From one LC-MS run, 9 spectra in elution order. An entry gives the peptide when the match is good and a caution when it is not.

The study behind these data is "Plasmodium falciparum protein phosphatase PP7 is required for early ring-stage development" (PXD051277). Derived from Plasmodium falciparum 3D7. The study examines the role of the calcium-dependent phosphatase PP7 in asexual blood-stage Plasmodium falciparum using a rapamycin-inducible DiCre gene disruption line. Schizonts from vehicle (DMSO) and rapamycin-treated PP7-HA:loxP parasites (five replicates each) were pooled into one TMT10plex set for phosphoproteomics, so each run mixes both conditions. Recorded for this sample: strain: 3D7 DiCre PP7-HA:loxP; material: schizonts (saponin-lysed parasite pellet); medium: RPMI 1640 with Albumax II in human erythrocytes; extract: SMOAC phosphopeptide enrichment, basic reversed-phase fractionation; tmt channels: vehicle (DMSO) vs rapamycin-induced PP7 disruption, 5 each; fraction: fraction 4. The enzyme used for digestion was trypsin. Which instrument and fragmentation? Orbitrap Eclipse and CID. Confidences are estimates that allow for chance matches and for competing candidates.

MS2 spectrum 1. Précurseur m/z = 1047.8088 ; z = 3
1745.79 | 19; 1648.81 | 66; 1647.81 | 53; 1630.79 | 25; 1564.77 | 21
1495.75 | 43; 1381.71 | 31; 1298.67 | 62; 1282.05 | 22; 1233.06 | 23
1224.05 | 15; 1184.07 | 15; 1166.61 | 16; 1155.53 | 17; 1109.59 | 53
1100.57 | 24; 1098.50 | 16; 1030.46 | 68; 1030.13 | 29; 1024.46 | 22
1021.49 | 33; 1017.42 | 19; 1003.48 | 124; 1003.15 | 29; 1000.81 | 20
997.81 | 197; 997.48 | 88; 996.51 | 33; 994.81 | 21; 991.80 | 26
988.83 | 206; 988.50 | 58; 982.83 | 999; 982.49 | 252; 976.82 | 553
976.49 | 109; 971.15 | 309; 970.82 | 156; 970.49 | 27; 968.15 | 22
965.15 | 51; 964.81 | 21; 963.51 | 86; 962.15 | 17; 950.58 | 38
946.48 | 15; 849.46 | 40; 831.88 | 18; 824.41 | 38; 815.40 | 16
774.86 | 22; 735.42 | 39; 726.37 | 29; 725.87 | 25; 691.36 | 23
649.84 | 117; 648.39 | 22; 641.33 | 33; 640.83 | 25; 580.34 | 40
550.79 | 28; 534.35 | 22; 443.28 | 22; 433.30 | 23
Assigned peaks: 649.84 -> y10++; 963.51 -> y7; 1298.67 -> y10; 1109.59 -> b9; 1495.75 -> b13; 849.46 -> y6; 580.34 -> b3; 735.42 -> y5; 996.51 -> b8; 641.33 -> y10-NH3++; 1381.71 -> b12; 550.79 -> y8++; 640.83 -> y10-H2O++; 1100.57 -> y8; 433.30 -> y2; 691.36 -> b12++; 443.28 -> b2; 648.39 -> y4; 534.35 -> y3; 774.86 -> y12-H3PO4++; 1564.77 -> b14-H3PO4; 1745.79 -> b15-H3PO4; 831.88 -> b14++; 1166.61 -> b10; 946.48 -> y7-NH3
Interpretation: [TMT6plex]-NVHGGSTNLGTNNS[Phospho]T[Phospho]PTHNNSNTGK[TMT6plex] (confidence 98%)

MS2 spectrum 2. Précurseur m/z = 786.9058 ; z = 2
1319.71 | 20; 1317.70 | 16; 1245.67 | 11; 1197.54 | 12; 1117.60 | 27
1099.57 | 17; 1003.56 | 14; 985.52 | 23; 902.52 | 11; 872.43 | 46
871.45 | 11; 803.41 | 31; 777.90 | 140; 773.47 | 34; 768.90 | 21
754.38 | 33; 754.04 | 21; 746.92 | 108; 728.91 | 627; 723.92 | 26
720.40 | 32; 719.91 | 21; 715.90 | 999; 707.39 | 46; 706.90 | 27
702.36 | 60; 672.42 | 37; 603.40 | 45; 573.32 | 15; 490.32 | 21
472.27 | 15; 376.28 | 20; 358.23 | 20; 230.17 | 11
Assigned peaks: 777.90 -> precursor-H2O++; 702.36 -> b4; 872.43 -> b6-H3PO4; 603.40 -> y3; 672.42 -> y4-H3PO4; 773.47 -> y5-H3PO4; 803.41 -> b5; 1117.60 -> y8-H3PO4; 985.52 -> b7-H3PO4; 490.32 -> y2; 376.28 -> y1; 358.23 -> b1; 1099.57 -> b8-H3PO4; 573.32 -> b3; 472.27 -> b2; 1003.56 -> y7-H3PO4; 1197.54 -> b8; 902.52 -> y6-H3PO4; 230.17 -> intact tag; 871.45 -> y5
Interpretation: [TMT6plex]-QNTETS[Phospho]LNK[TMT6plex] (confidence 99%)

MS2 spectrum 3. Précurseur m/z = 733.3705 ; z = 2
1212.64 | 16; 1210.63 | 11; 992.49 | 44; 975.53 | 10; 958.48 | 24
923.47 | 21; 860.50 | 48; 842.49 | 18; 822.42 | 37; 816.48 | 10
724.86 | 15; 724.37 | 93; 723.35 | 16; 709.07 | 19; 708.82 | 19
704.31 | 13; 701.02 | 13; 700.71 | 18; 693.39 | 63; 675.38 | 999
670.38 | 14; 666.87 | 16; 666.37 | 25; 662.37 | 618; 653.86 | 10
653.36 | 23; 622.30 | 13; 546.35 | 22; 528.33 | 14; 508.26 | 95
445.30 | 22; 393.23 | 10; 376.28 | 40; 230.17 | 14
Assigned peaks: 508.26 -> b2; 724.37 -> precursor-H2O++; 860.50 -> y6-H3PO4; 992.49 -> b7-H3PO4; 376.28 -> y1; 822.42 -> b5; 958.48 -> y6; 546.35 -> y3-H3PO4; 445.30 -> y2-H3PO4; 923.47 -> b6; 723.35 -> b4; 724.86 -> precursor-NH3++; 230.17 -> intact tag; 622.30 -> b3; 393.23 -> b1; 975.53 -> y7-H3PO4
Interpretation: [TMT6plex]-YDNTVTS[Phospho]K[TMT6plex] (confidence 98%)

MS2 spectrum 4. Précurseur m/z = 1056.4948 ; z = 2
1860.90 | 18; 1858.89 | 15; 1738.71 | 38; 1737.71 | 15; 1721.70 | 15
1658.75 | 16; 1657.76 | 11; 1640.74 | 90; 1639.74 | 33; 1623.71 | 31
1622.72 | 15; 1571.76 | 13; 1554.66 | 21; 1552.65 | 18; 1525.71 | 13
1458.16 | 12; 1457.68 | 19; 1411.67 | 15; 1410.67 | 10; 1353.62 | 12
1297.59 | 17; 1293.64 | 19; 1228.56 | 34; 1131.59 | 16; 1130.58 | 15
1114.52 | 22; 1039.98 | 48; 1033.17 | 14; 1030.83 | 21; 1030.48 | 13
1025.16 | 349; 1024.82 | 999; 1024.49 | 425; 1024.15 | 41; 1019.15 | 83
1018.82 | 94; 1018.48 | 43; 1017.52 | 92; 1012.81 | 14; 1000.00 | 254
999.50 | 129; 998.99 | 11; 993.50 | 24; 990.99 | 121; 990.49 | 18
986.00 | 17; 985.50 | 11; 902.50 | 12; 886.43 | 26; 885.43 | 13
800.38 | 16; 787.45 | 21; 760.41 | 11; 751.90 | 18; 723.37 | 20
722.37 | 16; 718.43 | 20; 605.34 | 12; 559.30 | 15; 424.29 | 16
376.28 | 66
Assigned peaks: 376.28 -> y1; 787.45 -> y5-H3PO4; 718.43 -> y4; 722.37 -> b4; 559.30 -> b3; 885.43 -> b5; 605.34 -> y3
Interpretation: [TMT6plex]-SQNYYNNNS[Phospho]LNDK[TMT6plex] (confidence 90%)

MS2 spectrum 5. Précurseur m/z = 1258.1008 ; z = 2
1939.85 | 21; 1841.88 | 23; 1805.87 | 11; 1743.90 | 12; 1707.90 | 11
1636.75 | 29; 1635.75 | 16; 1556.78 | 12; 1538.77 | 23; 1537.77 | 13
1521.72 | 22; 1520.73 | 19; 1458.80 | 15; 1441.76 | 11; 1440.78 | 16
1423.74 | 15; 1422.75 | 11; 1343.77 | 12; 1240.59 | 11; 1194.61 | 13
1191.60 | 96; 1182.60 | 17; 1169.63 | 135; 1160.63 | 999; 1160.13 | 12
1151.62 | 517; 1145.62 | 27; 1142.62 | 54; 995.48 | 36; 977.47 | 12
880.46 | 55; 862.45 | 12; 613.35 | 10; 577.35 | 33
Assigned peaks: 880.46 -> y6; 995.48 -> y7; 577.35 -> y3; 1636.75 -> b10 iso1; 1538.77 -> b10-H3PO4 iso1; 1521.72 -> b9 iso1; 1520.73 -> b9; 1635.75 -> b10; 1423.74 -> b9-H3PO4 iso1; 1537.77 -> b10-H3PO4; 862.45 -> y6-H2O; 977.47 -> y7-H2O; 1422.75 -> b9-H3PO4; 613.35 -> b4-H3PO4
Interpretation: [TMT6plex]-NIS[Phospho]SGK[TMT6plex]S[Phospho]IDDSTDNSK[TMT6plex] (confidence 45%); else [TMT6plex]-NISS[Phospho]GK[TMT6plex]S[Phospho]IDDSTDNSK[TMT6plex] (confidence 40%)
Same sequence; the site is what is uncertain.

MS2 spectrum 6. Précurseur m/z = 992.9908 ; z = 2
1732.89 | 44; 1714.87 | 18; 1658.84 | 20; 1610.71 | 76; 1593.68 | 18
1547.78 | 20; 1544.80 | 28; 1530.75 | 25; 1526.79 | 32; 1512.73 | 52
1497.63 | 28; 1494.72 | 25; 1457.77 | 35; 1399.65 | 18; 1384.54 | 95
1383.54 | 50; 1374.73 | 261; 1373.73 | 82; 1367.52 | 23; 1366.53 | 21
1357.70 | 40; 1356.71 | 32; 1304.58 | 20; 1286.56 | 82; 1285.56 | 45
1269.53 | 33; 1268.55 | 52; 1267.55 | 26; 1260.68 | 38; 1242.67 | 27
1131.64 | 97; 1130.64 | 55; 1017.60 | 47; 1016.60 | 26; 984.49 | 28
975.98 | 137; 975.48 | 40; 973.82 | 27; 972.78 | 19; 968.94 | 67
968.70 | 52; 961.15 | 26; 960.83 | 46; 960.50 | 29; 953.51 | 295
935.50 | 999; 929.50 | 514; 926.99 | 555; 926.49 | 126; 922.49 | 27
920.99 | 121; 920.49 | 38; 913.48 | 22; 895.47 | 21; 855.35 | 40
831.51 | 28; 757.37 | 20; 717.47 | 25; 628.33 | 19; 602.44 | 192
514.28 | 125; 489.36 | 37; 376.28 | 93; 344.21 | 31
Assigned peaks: 602.44 -> y3; 514.28 -> b3-H3PO4; 376.28 -> y1; 1373.73 -> y10; 1130.64 -> y8; 1383.54 -> b10; 1285.56 -> b10-H3PO4; 855.35 -> b5; 1357.70 -> y10-NH3 iso1; 489.36 -> y2; 1356.71 -> y10-NH3; 344.21 -> b1; 831.51 -> y5; 984.49 -> precursor-NH3++; 1016.60 -> y7; 717.47 -> y4; 1366.53 -> b10-NH3; 757.37 -> b5-H3PO4; 628.33 -> b4-H3PO4
Interpretation: [TMT6plex]-NS[Phospho]TNENANNDLLK[TMT6plex] (confidence 60%); else [TMT6plex]-NST[Phospho]NENANNDLLK[TMT6plex] (confidence 35%)
Same sequence; the site is what is uncertain.

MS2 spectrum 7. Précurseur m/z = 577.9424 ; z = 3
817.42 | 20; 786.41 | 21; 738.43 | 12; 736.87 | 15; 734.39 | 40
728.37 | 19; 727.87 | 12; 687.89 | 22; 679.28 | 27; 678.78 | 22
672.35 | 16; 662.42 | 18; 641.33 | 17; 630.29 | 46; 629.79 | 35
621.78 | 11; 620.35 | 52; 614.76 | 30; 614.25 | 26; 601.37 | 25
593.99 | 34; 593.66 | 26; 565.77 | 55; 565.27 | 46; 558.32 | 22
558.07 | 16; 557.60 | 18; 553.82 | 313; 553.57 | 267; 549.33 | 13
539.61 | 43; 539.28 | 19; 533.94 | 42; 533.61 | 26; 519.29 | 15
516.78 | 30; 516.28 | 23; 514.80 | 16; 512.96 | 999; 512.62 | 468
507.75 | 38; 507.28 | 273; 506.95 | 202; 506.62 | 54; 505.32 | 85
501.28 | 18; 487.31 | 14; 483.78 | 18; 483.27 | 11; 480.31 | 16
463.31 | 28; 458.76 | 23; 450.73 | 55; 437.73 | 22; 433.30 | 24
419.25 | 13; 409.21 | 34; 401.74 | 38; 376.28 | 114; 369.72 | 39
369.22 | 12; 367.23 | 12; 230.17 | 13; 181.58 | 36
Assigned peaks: 376.28 -> y1; 505.32 -> y2; 450.73 -> b6-H3PO4++; 565.77 -> b8-H3PO4++ iso1; 620.35 -> y3; 565.27 -> b8-H3PO4++; 630.29 -> b9-H3PO4++ iso1; 734.39 -> y4; 507.75 -> b7-H3PO4++; 629.79 -> b9-H3PO4++; 409.21 -> b5++; 614.76 -> b8++ iso1; 679.28 -> b9++ iso1; 614.25 -> b8++; 678.78 -> b9++; 437.73 -> y6-H3PO4++; 817.42 -> b5; 662.42 -> b4-H3PO4; 480.31 -> b2; 487.31 -> y2-H2O; 549.33 -> b3-H3PO4; 230.17 -> intact tag; 367.23 -> b1
Interpretation: [TMT6plex]-HLS[Phospho]LGT[Phospho]NDEK[TMT6plex] (confidence 99%)

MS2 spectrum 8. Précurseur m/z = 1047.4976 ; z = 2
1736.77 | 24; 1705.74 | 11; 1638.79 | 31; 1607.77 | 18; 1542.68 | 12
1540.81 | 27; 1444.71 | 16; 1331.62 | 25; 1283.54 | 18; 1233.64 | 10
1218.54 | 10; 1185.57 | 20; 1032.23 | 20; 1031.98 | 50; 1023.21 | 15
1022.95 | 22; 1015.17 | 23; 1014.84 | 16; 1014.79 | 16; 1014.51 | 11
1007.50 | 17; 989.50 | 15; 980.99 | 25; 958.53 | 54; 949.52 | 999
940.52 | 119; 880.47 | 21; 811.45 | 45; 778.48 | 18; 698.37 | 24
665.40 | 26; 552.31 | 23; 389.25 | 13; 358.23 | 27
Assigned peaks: 811.45 -> b5; 1638.79 -> y14-H3PO4; 358.23 -> b1; 665.40 -> y5; 1331.62 -> b10-H3PO4; 698.37 -> b4; 1736.77 -> y14; 552.31 -> y4; 880.47 -> b6-H3PO4; 1185.57 -> y10-H3PO4; 778.48 -> y6; 1283.54 -> y10; 1607.77 -> b12-H3PO4; 1444.71 -> b11-H3PO4; 389.25 -> y3; 1542.68 -> b11; 1705.74 -> b12; 1218.54 -> b9-H3PO4
Interpretation: [TMT6plex]-QPNEIS[Phospho]NGS[Phospho]ILYTLR (confidence 99%)

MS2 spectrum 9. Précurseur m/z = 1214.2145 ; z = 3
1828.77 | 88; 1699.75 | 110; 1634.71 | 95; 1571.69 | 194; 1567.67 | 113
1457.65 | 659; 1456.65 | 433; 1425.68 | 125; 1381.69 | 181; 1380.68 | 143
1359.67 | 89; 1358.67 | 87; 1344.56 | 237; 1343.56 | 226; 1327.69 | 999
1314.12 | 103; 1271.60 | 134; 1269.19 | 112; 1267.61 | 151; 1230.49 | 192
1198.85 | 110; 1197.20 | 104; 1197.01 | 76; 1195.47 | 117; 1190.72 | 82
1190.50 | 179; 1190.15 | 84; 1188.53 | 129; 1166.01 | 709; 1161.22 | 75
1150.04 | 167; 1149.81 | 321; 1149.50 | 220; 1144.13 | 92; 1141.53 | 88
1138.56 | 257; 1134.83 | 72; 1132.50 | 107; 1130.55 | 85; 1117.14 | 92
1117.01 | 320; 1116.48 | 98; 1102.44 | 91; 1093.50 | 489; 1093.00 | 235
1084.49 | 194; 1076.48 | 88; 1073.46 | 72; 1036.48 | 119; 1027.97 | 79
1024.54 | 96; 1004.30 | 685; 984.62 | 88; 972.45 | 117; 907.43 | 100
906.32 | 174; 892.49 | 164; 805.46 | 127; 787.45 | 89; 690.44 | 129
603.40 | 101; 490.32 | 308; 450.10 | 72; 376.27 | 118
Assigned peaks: 1457.65 -> b10 iso1; 1093.50 -> y17++ iso1; 1456.65 -> b10; 490.32 -> y2; 1138.56 -> y8; 1344.56 -> b9 iso1; 1093.00 -> y17++; 1343.56 -> b9; 1084.49 -> y17-NH3++; 1230.49 -> b8; 1381.69 -> y10 iso1; 892.49 -> y6; 1267.61 -> y9; 1380.68 -> y10; 690.44 -> y4; 805.46 -> y5; 376.27 -> y1; 1132.50 -> b8-H3PO4; 603.40 -> y3; 907.43 -> y14++; 1359.67 -> b10-H3PO4 iso1; 787.45 -> y5-H2O; 1358.67 -> b10-H3PO4
Interpretation: [TMT6plex]-ELSES[Phospho]DMELLNQENDGFLEDMSDSINK[TMT6plex] (confidence 55%); else [TMT6plex]-ELS[Phospho]ESDMELLNQENDGFLEDMSDSINK[TMT6plex] (confidence 40%)
Same sequence; the site is what is uncertain.